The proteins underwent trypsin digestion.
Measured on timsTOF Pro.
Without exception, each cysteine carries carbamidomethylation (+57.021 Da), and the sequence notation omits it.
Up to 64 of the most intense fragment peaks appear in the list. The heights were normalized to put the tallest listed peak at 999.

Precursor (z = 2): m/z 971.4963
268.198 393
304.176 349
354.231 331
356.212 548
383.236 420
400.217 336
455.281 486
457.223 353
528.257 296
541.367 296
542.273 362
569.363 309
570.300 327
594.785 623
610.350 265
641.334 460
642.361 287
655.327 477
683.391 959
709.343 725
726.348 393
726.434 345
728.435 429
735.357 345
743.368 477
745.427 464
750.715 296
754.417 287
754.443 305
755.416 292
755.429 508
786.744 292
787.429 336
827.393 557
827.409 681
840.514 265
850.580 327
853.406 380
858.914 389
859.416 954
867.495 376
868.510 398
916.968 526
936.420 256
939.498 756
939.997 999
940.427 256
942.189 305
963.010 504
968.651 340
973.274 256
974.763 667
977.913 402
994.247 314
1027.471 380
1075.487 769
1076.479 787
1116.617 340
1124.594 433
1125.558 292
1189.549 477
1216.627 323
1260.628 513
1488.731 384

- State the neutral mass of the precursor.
  Mass (neutral) 1940.978 Da, computed as (m/z − 1.00728) × 2.

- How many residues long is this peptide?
  The peptide has 17 residues.

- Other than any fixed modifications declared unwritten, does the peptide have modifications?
  Yes. To be listed: oxidation on M9.

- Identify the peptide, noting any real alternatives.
  IIEVIDAIM(ox)TTAQSHQR (prob. 0.99)

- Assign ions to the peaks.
  356.21 b3; 455.28 b4; 457.22 internal EVID; 594.79 y10++; 655.33 y5; 683.39 b6; 709.34 y6-NH3; 726.35 y6; 726.43 a7; 735.36 y13-H2O++; 754.44 b7; 827.41 y7; 867.50 b8; 939.50 p-CH4SO++; 940.00 p-CH4SO++ iso1; 963.01 p-NH3++; 1075.49 y9; 1216.63 b11

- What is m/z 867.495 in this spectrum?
  The annotation at m/z 867.495 is b8, which stands for the first 8 residues (IIEVIDAI), charge 1+.

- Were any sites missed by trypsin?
  None were missed.

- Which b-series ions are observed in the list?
  b3, b4, b6, b7, b8 and b11.

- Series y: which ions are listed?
  y5, y6, y7, y9 and y10.